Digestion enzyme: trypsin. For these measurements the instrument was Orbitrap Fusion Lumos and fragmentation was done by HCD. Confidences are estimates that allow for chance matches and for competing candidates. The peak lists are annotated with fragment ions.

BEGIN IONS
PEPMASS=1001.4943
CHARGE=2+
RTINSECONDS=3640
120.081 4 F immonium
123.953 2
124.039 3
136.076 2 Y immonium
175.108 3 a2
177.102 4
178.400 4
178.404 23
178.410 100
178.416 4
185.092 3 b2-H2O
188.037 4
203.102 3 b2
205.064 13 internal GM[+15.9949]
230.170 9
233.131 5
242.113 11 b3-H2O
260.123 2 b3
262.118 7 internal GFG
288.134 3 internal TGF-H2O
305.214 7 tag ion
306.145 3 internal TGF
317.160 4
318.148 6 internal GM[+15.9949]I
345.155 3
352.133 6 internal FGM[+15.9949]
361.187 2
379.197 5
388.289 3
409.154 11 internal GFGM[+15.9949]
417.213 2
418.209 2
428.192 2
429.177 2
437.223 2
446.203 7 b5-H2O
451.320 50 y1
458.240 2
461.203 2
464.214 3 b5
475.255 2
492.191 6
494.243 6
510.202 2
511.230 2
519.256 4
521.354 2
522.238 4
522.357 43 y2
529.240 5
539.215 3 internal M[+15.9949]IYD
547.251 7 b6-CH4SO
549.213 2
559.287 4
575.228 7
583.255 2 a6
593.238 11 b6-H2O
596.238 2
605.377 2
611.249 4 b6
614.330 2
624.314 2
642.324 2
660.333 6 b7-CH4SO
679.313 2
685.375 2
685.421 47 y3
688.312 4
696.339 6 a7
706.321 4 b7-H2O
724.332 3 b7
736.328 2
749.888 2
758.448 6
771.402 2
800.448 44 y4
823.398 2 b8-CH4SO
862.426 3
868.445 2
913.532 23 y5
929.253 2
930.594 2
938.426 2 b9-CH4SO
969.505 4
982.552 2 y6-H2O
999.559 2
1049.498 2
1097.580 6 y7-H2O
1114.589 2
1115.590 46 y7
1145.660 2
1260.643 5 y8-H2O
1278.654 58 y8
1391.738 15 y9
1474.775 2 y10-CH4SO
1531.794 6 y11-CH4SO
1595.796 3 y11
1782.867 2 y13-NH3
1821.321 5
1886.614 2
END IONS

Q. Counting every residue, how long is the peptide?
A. 15 residues long.

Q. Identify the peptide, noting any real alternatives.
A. TTGFGM[+15.9949]IYDSLDYAK[+304.2071] (confidence 99%)

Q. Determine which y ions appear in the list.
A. y1, y2, y3, y4, y5, y7, y8, y9 and y11.